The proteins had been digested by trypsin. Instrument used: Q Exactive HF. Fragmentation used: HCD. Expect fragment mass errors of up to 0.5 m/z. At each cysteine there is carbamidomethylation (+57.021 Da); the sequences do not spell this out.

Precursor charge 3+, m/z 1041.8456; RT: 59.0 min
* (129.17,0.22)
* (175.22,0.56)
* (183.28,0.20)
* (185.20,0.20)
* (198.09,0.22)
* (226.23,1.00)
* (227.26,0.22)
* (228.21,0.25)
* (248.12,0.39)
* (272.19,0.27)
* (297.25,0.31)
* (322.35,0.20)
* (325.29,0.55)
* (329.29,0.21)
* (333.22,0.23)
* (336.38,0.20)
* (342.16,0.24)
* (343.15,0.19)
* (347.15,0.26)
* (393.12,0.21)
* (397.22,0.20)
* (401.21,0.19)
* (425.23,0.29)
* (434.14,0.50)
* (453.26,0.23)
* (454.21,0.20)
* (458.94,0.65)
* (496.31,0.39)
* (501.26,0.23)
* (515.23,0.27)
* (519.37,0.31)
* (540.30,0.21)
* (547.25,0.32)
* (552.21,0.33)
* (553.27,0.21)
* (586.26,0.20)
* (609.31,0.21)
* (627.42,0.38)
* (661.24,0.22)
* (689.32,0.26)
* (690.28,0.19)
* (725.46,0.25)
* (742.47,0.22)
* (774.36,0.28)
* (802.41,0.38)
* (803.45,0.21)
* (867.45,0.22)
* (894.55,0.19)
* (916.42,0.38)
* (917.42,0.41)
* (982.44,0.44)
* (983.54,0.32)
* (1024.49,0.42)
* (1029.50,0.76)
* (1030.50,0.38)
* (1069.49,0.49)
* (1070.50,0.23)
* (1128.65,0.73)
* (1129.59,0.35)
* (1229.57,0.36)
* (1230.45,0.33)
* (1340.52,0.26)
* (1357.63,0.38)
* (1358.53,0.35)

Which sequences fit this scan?
VVHSEHLNLVPQVQSVQCSPEESFAFR (0.99)

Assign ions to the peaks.
175.22 -> y1, 393.12 -> y3, 458.94 -> b8^2+, 515.23 -> b9^2+, 540.30 -> y4, 552.21 -> b5, 609.31 -> y5-18, 627.42 -> y5, 689.32 -> b6, 802.41 -> b7, 803.45 -> b7 isotope, 867.45 -> y7-18, 916.42 -> b8, 982.44 -> y8, 983.54 -> y8 isotope, 1029.50 -> b9, 1030.50 -> b9 isotope, 1069.49 -> y9, 1070.50 -> y9 isotope, 1128.65 -> b10, 1129.59 -> b10 isotope, 1229.57 -> y10, 1230.45 -> y10 isotope, 1340.52 -> y11-17, 1357.63 -> y11, 1358.53 -> y11 isotope

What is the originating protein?
Serine/threonine-protein kinase Nek1 (NEK1, Q96PY6), residues 990 to 1016.

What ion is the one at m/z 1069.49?
Peak at m/z 1069.49, assigned y9: the last 9 residues (SPEESFAFR), charge 1+.

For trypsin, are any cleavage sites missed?
None present.